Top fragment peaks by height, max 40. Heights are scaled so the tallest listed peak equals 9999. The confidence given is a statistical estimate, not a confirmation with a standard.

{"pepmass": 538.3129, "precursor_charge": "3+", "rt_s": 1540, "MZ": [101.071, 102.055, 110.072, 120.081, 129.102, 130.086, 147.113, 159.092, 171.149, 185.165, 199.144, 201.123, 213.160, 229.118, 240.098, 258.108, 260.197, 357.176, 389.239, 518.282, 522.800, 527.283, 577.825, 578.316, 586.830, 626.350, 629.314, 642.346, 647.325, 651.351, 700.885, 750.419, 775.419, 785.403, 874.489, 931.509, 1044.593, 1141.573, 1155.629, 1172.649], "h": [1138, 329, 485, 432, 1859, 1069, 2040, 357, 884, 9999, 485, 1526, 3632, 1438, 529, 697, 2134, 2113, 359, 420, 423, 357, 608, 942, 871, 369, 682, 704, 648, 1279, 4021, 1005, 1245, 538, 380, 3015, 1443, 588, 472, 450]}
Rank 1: IVVEQLGVKEEELK
Estimated probability: 0.99
Not ruled out: none found
PTMs: none
Theoretical neutral mass: 1611.9083 Da
Mass error: +5.3 ppm
Intensity explained: 94%
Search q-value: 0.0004
Species: Legionella pneumophila
Precursor neutral mass: 1611.917 Da
Peak assignments: Imm-Q at 101.071, Imm-E at 102.055, y1-H2O at 129.102, y1-NH3 at 130.086, y1 at 147.113, internal VV-CO at 171.149, a2 at 185.165, internal VV at 199.144, internal VE-CO at 201.123, b2 at 213.160, internal VE at 229.118, internal EQ-H2O at 240.098, internal EQ at 258.108, y2 at 260.197, internal VEQ at 357.176, y3 at 389.239, y4 at 518.282, y9^2+ at 522.800, y10-H2O^2+ at 577.825, y10-NH3^2+ at 578.316, y10^2+ at 586.830, y5-H2O at 629.314, y11-H2O^2+ at 642.346, y5 at 647.325, y11^2+ at 651.351, y12^2+ at 700.885, y13^2+ at 750.419, y6 at 775.419, y7 at 874.489, y8 at 931.509, y9 at 1044.593, y10-NH3 at 1155.629, y10 at 1172.649

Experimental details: The sample originates from Legionella pneumophila. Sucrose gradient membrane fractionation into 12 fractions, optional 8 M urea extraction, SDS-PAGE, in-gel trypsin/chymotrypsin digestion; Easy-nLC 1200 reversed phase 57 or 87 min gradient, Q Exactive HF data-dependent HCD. Digestion enzyme: trypsin. Peptides were fragmented with HCD.